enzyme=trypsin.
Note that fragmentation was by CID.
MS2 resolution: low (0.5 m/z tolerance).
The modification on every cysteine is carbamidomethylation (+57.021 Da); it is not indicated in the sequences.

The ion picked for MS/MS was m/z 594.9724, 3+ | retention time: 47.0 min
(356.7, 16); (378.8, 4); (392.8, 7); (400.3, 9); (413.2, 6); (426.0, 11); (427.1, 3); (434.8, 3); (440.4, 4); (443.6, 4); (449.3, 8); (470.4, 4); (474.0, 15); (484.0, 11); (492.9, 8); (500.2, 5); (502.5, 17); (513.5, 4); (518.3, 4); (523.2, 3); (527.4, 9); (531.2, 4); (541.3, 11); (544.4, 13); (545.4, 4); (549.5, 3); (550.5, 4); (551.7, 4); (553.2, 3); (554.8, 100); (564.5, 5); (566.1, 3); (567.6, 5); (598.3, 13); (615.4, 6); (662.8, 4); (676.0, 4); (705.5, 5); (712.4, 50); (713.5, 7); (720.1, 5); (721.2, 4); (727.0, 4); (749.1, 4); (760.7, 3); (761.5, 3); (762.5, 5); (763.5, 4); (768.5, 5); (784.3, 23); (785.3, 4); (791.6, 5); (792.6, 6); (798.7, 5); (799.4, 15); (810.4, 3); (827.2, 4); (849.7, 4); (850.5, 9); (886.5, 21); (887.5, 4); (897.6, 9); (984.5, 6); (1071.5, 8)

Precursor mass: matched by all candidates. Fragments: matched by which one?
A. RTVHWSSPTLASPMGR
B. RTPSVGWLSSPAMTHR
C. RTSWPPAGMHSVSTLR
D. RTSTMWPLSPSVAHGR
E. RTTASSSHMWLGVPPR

(B)

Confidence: confident
Peak annotations: y6(2+) at 356.7; y7(2+) at 400.3; y3 at 413.2; b8(2+) at 449.3; b9-H2O(2+) at 484.0; b9(2+) at 492.9; b10-H2O(2+) at 527.4; b5 at 541.3; y4 at 544.4; y4+i at 545.4; b6 at 598.3; y5 at 615.4; y6 at 712.4; y6+i at 713.5; b7 at 784.3; b7+i at 785.3; y7 at 799.4; y8 at 886.5; y8+i at 887.5; b8 at 897.6; b9 at 984.5; b10 at 1071.5